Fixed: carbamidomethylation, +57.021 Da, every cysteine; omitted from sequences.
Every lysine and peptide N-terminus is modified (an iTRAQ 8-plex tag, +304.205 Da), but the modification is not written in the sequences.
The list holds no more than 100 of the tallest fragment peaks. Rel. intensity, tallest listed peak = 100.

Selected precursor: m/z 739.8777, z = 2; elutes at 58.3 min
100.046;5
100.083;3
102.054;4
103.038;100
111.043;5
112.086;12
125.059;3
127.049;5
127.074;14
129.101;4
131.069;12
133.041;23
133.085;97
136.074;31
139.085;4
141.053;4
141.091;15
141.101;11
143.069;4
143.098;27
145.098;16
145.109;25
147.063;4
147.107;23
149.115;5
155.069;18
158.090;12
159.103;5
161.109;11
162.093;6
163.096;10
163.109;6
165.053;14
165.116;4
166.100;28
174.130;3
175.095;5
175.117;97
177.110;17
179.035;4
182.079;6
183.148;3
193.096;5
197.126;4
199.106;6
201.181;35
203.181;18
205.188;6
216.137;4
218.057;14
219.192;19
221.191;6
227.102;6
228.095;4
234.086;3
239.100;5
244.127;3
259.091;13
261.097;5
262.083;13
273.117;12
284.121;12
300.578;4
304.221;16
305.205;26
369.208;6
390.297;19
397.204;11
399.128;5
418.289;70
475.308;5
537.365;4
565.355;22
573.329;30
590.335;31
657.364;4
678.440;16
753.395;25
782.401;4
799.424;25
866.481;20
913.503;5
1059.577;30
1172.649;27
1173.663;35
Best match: LGDYLITCGY (confidence 99%)
Calculated monoisotopic mass: 1477.7430 Da
Error: -1.4 ppm
Bonds covered: 8 of 9
Protein: Profilin (chic, P25843)
Residues: 117-126
Organism: Drosophila melanogaster
Observed mass: 1477.741 Da
Peak labels: 133.041 -> C(cam) immonium, 136.074 -> Y immonium, 182.079 -> y1, 239.100 -> y2, 390.297 -> a1, 399.128 -> y3, 418.289 -> b1, 475.308 -> b2, 590.335 -> b3, 753.395 -> b4, 866.481 -> b5

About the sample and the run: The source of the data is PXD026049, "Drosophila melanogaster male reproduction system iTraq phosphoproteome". Species sampled: Drosophila melanogaster. Sample details: material: male reproductive system (testis, accessory gland, ejaculatory duct, ejaculatory bulb); extract: TiO2 phosphopeptide enrichment; mixed conditions: Wolbachia wMel-infected and uninfected males, 3 replicates each. Enzyme: trypsin. Acquired on Q Exactive HF with HCD.